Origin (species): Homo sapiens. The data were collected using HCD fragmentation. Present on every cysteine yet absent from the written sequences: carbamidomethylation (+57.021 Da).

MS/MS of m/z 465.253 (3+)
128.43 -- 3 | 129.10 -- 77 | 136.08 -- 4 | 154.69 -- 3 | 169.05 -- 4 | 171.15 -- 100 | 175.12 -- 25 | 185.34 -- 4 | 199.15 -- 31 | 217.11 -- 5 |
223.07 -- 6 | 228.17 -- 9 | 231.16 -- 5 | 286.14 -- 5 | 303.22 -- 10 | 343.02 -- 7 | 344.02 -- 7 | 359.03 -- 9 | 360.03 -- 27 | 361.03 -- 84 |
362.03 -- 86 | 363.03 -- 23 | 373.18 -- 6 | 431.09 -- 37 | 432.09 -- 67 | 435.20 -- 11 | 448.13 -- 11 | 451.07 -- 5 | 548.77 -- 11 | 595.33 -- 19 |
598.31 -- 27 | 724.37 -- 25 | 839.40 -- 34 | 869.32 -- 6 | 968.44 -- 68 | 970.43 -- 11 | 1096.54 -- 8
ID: VVVKEDEEYKR 0.99
Modifications: none
Calculated mass: 1392.7249 Da
Bonds covered: 8 of 10
Protein: Acetyl-CoA acetyltransferase, mitochondrial (ACAT1, P24752)
Species: Homo sapiens
Observed mass: 1392.737 Da
Ion assignments: [(175.12, "y1+"), (303.22, "y2+"), (595.33, "y4+"), (724.37, "y5+"), (839.40, "y6+"), (968.44, "y7+"), (1096.54, "y8+"), (548.77, "y8++"), (598.31, "y9++"), (199.15, "b2+"), (171.15, "a2+"), (228.17, "int(VK)"), (373.18, "int(KED)"), (136.08, "immonium Y")]